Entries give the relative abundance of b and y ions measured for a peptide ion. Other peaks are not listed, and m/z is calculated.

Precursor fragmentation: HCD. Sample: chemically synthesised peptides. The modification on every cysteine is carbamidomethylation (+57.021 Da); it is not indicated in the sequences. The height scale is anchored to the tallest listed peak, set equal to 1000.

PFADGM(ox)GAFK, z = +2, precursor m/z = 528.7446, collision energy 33
147.1128	593 = y1
245.1284	799 = b2
294.1812	230 = y2
316.1656	224 = b3
422.2398	195 = y4
431.1925	186 = b4
569.2752	75 = y5
626.2966	275 = y6
741.3236	262 = y7
812.3607	1000 = y8
959.4291	608 = y9

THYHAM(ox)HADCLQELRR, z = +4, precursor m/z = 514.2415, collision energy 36
175.1190	406 = y1
222.6557	248 = y3++
239.1139	833 = b2
270.1217	132 = b4++
305.6403	73 = b5++
379.1580	56 = b6++
402.1772	281 = b3
407.7483	26 = y6++
433.2192	370 = y10+++
444.3041	33 = y3
482.2310	32 = y11+++
487.7636	717 = y7++
505.9100	32 = y12+++
539.2361	122 = b4
545.2771	486 = y8++
551.5963	255 = y13+++
580.7957	1000 = y9++
605.9507	140 = y14+++
610.2732	78 = b5
649.3251	715 = y10++
722.8428	88 = y11++
757.3086	60 = b6
758.3614	234 = y12++
974.5200	86 = y7

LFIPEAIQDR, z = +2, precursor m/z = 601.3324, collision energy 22
175.1190	7 = y1
261.1598	657 = b2
290.1459	4 = y2
374.2438	218 = b3
414.7141	500 = y7++
418.2045	13 = y3
471.2562	258 = y8++
531.2885	16 = y4
544.7904	3 = y9++
600.3392	2 = b5
602.3256	24 = y5
671.3763	7 = b6
731.3682	18 = y6
784.4603	4 = b7
828.4210	1000 = y7
912.5189	1 = b8
941.5051	95 = y8
1027.5459	1 = b9
1088.5735	6 = y9

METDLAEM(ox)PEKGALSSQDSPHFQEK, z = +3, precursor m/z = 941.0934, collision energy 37
147.1128	257 = y1
261.0904	1000 = b2
362.1380	123 = b3
404.2140	140 = y3
477.1650	201 = b4
551.2824	461 = y4
590.2490	146 = b5
688.3413	241 = y5
785.3940	682 = y6
829.9103	125 = y15++
872.4261	457 = y7
942.9579	168 = y17++
987.4531	247 = y8
1115.5116	187 = y9
1202.5437	313 = y10
1273.5624	128 = b23++
1289.5757	462 = y11
1402.6598	210 = y12
1530.7183	225 = y14

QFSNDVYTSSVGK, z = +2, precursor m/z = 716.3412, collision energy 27
147.1128	57 = y1
204.1343	314 = y2
276.1343	196 = b2
303.2027	87 = y3
363.1663	48 = b3
390.2347	147 = y4
477.2667	207 = y5
535.2617	11 = y10++
578.3144	417 = y6
592.2361	17 = b5
741.3777	1000 = y7
840.4462	370 = y8
955.4731	291 = y9
1069.5160	183 = y10
1156.5481	744 = y11
1303.6165	74 = y12

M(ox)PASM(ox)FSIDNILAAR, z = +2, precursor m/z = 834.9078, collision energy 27
175.1190	187 = y1
245.0954	489 = b2
246.1561	229 = y2
316.1326	471 = b3
317.1932	500 = y3
403.1646	224 = b4
430.2773	391 = y4
543.3613	107 = y5
550.2000	165 = b5
633.8292	60 = y11++
657.4042	337 = y6
677.3452	58 = y12++
697.2684	171 = b6
712.8638	84 = y13++
761.3901	588 = y14++
772.4312	638 = y7
784.3004	44 = b7
885.5153	414 = y8
897.3845	35 = b8
972.5472	1000 = y9
1012.4114	48 = b9
1119.6157	1000 = y10
1239.5385	48 = b11
1266.6511	343 = y11
1352.6224	39 = b12
1353.6831	859 = y12
1423.6595	15 = b13
1424.7202	270 = y13
1494.6967	15 = b14
1521.7729	59 = y14